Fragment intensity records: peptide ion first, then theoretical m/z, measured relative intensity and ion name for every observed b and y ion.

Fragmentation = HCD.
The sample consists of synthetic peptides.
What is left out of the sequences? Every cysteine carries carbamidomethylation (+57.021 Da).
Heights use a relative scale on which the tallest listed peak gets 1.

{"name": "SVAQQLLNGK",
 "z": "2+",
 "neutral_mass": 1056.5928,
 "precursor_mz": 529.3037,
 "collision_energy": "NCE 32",
 "mass": [147.113, 187.108, 204.134, 258.145, 318.177, 336.706, 386.203, 400.735, 431.261, 436.253, 514.262, 544.345, 627.346, 672.404, 800.462, 854.473, 871.500],
 "relInt": [0.11, 0.76, 0.23, 0.13, 0.51, 0.02, 0.04, 0.03, 0.41, 0.04, 0.03, 0.40, 0.02, 0.50, 0.19, 0.21, 1.00],
 "assignment": ["y1", "b2", "y2", "b3", "y3", "y6^2+", "b4", "y7^2+", "y4", "y8^2+", "b5", "y5", "b6", "y6", "y7", "b8", "y8"]}

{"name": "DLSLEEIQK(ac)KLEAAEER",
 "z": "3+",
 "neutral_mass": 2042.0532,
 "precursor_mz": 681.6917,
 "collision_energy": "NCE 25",
 "mass": [175.119, 229.118, 304.162, 316.150, 433.204, 504.241, 558.306, 575.278, 613.835, 622.336, 670.377, 678.878, 687.320, 704.321, 734.898, 743.399, 770.417, 800.404, 807.920, 817.405, 864.462, 907.978, 928.462, 1226.663],
 "relInt": [0.01, 0.12, 0.05, 0.10, 0.07, 0.11, 0.09, 0.20, 0.20, 0.08, 0.02, 0.11, 0.02, 0.37, 0.08, 0.23, 0.01, 0.02, 0.47, 0.12, 0.26, 1.00, 0.02, 0.11],
 "assignment": ["y1", "b2", "y2", "b3", "y3", "y4", "y9^2+", "y5", "b10^2+", "y10^2+", "b11^2+", "y11^2+", "b6", "y6", "b12^2+", "y12^2+", "b13^2+", "b7", "y13^2+", "y7", "y14^2+", "y15^2+", "b8", "b10"]}

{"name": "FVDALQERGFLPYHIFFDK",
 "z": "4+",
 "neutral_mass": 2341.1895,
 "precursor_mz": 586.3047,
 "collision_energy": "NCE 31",
 "mass": [147.113, 247.144, 262.140, 362.171, 403.713, 409.208, 508.762, 533.771, 556.277, 590.313, 599.642, 637.337, 661.016, 669.361, 692.358, 694.360, 699.358, 732.381, 732.702, 806.420, 834.930, 898.960, 955.502, 969.483, 991.020, 1016.516, 1048.534, 1066.536, 1179.620],
 "relInt": [0.19, 0.28, 0.09, 0.08, 0.19, 0.08, 0.01, 0.45, 0.20, 0.05, 0.04, 0.15, 0.22, 0.22, 0.03, 0.03, 1.00, 0.12, 0.18, 0.24, 0.05, 0.16, 0.11, 0.09, 0.05, 0.03, 0.05, 0.35, 0.01],
 "assignment": ["y1", "b2", "y2", "b3", "y6^2+", "y3", "b9^2+", "y8^2+", "y4", "y9^2+", "y14^3+", "y15^3+", "y16^3+", "y5", "y11^2+", "b17^3+", "y17^3+", "y18^3+", "b18^3+", "y6", "y13^2+", "y14^2+", "y15^2+", "y7", "y16^2+", "b9", "y17^2+", "y8", "y9"]}

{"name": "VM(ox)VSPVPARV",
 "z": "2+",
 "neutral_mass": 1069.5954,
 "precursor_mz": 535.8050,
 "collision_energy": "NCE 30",
 "mass": [247.111, 319.703, 346.180, 363.219, 433.212, 442.277, 477.266, 486.271, 530.264, 541.346, 629.333, 638.398, 725.430, 824.499, 971.534],
 "relInt": [0.97, 0.04, 0.28, 0.02, 0.19, 0.24, 0.02, 0.07, 0.03, 0.02, 0.02, 0.95, 0.76, 1.00, 0.04],
 "assignment": ["b2", "y6^2+", "b3", "y7^2+", "b4", "y4", "b9^2+", "y9^2+", "b5", "y5", "b6", "y6", "y7", "y8", "y9"]}

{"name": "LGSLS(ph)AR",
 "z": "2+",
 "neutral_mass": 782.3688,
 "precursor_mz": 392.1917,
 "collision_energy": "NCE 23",
 "mass": [171.113, 175.119, 246.156, 258.145, 263.623, 307.139, 335.650, 413.154, 526.238, 613.271, 670.292],
 "relInt": [0.43, 0.11, 0.12, 0.13, 0.01, 0.12, 0.04, 0.14, 0.06, 0.40, 1.00],
 "assignment": ["b2", "y1", "y2", "b3", "y4^2+", "y5^2+", "y6^2+", "y3", "y4", "y5", "y6"]}

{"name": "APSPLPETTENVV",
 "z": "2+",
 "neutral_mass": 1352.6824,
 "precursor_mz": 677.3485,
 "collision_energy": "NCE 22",
 "mass": [118.086, 217.155, 256.129, 466.266, 692.361, 793.409, 888.431, 894.457, 1023.499, 1137.542, 1236.611],
 "relInt": [0.09, 0.13, 0.15, 0.64, 0.09, 0.08, 0.16, 0.08, 0.26, 1.00, 0.11],
 "assignment": ["y1", "y2", "b3", "b5", "b7", "b8", "y8", "b9", "b10", "b11", "b12"]}

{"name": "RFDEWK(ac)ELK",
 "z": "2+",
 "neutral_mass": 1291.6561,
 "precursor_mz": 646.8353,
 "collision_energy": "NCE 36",
 "mass": [147.113, 260.197, 304.177, 389.239, 419.204, 452.719, 517.241, 548.246, 559.345, 734.326, 745.424, 874.467, 904.431, 989.494, 1033.474, 1136.562, 1146.558],
 "relInt": [0.55, 0.42, 0.05, 0.08, 0.33, 0.07, 0.03, 0.28, 0.06, 0.34, 0.04, 0.05, 0.43, 0.08, 1.00, 0.04, 0.17],
 "assignment": ["y1", "y2", "b2", "y3", "b3", "b6^2+", "b7^2+", "b4", "y4", "b5", "y5", "y6", "b6", "y7", "b7", "y8", "b8"]}

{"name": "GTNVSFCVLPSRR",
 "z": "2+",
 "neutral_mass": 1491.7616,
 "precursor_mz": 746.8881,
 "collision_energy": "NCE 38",
 "mass": [159.076, 175.119, 273.119, 331.220, 372.188, 444.248, 459.220, 515.305, 517.782, 561.298, 610.832, 628.389, 659.832, 667.854, 718.377, 727.457, 766.319, 887.488, 1034.556, 1121.588, 1318.657],
 "relInt": [0.19, 1.00, 0.58, 0.02, 0.20, 0.02, 0.11, 0.29, 0.09, 0.16, 0.09, 0.15, 0.03, 0.06, 0.03, 0.10, 0.03, 0.13, 0.08, 0.16, 0.08],
 "assignment": ["b2", "y1", "b3", "y2", "b4", "y7^2+", "b5", "y4", "y8^2+", "y9^2+", "y10^2+", "y5", "b12^2+", "y11^2+", "y12^2+", "y6", "b7", "y7", "y8", "y9", "b12"]}

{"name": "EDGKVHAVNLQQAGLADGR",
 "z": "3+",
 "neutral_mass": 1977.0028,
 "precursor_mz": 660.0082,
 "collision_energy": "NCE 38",
 "mass": [175.119, 232.140, 245.077, 347.167, 369.182, 418.204, 418.717, 430.193, 475.738, 529.262, 531.289, 532.280, 588.310, 596.309, 659.347, 660.339, 666.321, 725.381, 737.358, 787.406, 836.426, 915.464, 950.469, 1028.548, 1063.553, 1142.591, 1191.612],
 "relInt": [0.11, 1.00, 0.04, 0.11, 0.02, 0.22, 0.02, 0.02, 0.12, 0.06, 0.11, 0.06, 0.66, 0.02, 0.67, 0.27, 0.08, 0.02, 0.08, 0.43, 0.08, 0.17, 0.08, 0.04, 0.05, 0.05, 0.03],
 "assignment": ["y1", "y2", "b2", "y3", "b7^2+", "y4", "b8^2+", "b4", "b9^2+", "b5", "y5", "b10^2+", "y6", "b11^2+", "y7", "b12^2+", "b6", "y14^2+", "b7", "y8", "b8", "y9", "b9", "y10", "b10", "y11", "b11"]}

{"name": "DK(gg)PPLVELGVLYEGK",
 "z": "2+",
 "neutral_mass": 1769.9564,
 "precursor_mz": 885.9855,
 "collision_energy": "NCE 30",
 "mass": [204.134, 333.177, 358.172, 455.225, 496.240, 609.324, 658.877, 665.362, 707.403, 764.430, 765.414, 828.472, 878.498, 1007.541, 1106.609, 1219.693, 1316.746, 1413.799],
 "relInt": [0.04, 0.02, 0.10, 0.01, 0.03, 0.02, 0.04, 0.01, 1.00, 0.01, 0.03, 0.02, 0.03, 0.05, 0.04, 0.01, 0.07, 0.26],
 "assignment": ["y2", "y3", "b2", "b3", "y4", "y5", "y12^2+", "b5", "y13^2+", "b6", "y7", "y14^2+", "y8", "y9", "y10", "y11", "y12", "y13"]}